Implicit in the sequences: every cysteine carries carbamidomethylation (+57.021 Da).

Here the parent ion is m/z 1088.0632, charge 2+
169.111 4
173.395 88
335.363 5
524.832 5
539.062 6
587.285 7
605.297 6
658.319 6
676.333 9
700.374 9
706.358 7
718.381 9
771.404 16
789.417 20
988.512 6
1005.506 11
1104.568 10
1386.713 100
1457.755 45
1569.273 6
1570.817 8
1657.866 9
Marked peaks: y13 (1386.713), y14 (1457.755), b8 (789.417), b8-H2O (771.404), y9 (1005.506), y10 (1104.568), b7 (718.381), b7-H2O (700.374), y16 (1657.866), y15 (1570.817), b6-H2O (587.285), y6 (706.358), b6 (605.297)
Rank 1: LSGPYSLAPNAVAEVIDTQ[Deamidated]TK
Match probability: 0.80
Other possibilities: n/a
Neutral mass: 2174.112 Da

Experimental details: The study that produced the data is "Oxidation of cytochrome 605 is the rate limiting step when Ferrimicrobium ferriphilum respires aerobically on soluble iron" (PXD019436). The sample was obtained from Ferrimicrobium acidiphilum DSM 19497. Experimental condition: run type: fraction series; strain: DSM 19497; material: cells; fraction: basic reverse phase fraction 10. The digest was prepared with trypsin. Fragment spectra were generated by HCD and measured on Orbitrap Fusion.